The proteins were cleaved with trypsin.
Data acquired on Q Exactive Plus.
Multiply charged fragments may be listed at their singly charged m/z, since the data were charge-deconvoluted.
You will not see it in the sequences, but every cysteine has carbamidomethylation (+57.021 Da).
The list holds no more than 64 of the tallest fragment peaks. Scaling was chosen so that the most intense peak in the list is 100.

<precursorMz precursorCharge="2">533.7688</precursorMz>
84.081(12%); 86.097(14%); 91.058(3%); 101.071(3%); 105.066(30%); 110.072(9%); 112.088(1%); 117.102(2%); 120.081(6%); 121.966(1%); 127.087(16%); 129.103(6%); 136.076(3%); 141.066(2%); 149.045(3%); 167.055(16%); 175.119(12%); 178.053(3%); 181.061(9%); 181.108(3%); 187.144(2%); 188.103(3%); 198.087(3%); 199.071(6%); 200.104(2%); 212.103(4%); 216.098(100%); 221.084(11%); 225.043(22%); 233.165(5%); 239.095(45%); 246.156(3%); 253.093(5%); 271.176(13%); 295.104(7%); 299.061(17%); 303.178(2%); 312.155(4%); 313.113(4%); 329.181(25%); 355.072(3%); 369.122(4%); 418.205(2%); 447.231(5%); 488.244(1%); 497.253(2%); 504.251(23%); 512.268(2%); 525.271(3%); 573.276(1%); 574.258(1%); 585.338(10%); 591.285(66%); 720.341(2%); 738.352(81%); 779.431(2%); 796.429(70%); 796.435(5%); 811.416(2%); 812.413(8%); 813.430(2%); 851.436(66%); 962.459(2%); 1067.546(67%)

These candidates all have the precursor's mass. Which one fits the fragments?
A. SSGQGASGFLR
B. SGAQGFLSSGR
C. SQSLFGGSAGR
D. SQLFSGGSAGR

The peptide is SQLFSGGSAGR (D). b and y ions matched: 1 for A, 3 for B, 6 for C and 9 for D.

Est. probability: 99%
Fragment ions:
m/z 86.097: imm. L/I
m/z 101.071: imm. Q
m/z 112.088: imm. R-NH3
m/z 120.081: imm. F
m/z 175.119: y1
m/z 188.103: a2
m/z 198.087: b2-H2O
m/z 199.071: b2-NH3
m/z 216.098: b2
m/z 303.178: y3
m/z 312.155: b3-NH3
m/z 329.181: b3
m/z 447.231: y5
m/z 504.251: y6
m/z 573.276: y7-H2O
m/z 574.258: y7-NH3
m/z 591.285: y7
m/z 720.341: y8-H2O
m/z 738.352: y8
m/z 851.436: y9
m/z 962.459: y10-NH3